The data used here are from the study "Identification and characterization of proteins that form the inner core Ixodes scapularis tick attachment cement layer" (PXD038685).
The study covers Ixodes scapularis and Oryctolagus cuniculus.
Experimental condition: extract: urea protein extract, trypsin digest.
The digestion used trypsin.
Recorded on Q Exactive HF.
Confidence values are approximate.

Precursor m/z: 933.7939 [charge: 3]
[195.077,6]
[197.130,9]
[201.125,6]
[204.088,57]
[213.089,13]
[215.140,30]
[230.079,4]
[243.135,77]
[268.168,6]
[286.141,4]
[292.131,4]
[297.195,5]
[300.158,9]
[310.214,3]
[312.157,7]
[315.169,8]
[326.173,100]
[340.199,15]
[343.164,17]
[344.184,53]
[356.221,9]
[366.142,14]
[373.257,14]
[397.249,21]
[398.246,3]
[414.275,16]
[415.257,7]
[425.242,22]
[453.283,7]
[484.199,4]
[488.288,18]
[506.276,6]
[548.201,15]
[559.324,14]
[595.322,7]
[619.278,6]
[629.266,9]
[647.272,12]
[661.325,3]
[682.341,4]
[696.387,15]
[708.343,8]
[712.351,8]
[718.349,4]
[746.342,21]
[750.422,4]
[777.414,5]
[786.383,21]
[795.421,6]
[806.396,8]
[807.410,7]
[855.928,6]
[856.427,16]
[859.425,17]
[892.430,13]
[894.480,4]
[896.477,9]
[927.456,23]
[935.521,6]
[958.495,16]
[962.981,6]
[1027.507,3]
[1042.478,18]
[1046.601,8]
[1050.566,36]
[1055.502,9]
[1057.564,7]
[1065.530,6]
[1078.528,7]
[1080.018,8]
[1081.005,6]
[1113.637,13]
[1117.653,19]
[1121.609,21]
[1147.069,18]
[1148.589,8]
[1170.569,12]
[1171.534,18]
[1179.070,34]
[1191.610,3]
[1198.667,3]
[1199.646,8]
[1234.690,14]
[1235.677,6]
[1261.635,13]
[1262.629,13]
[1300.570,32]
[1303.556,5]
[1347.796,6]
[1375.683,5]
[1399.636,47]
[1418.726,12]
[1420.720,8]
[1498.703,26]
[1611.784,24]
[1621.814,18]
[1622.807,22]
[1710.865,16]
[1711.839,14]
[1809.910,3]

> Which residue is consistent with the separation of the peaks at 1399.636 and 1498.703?
A difference of 99.067 is observed; it matches valine (V), residue mass 99.068.

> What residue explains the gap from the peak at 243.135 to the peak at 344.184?
The residue matching the gap of 101.049 is threonine (T), residue mass 101.048.

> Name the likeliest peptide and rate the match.
IETVPTSM[Oxidation]DVVLVVEEDAC[Carbamidomethyl]HADVVR
Match probability: 99%

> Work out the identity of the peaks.
mz,ion
197.13,internal VP
201.13,internal TV
215.14,a2
243.14,b2
286.14,internal PTS
326.17,b3-H2O
344.18,b3
373.26,y3
425.24,b4-H2O
488.29,y4
559.32,y5
647.27,internal PTSM[Oxidation]DV
696.39,y6
806.40,y14(2+)
855.93,y15(2+)
856.43,y7
896.48,y16-H2O(2+)
927.46,y8
962.98,y17(2+)
1027.51,y18-H2O(2+)
1042.48,y9
1080.02,y19(2+)
1147.07,y21-CH4SO(2+)
1170.57,b11-H2O
1171.53,y10
1179.07,y21(2+)
1300.57,y11
1399.64,y12
1498.70,y13
1611.78,y14
1710.87,y15
1809.91,y16

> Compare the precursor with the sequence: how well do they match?
We calculate m/z 933.7895, so the error is +4.7 ppm.

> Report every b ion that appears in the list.
b2 and b3.

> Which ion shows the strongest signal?
The peak at m/z 326.173 belongs to b3-H2O, i.e. the first 3 residues (IET), charge 1+ after loss of water.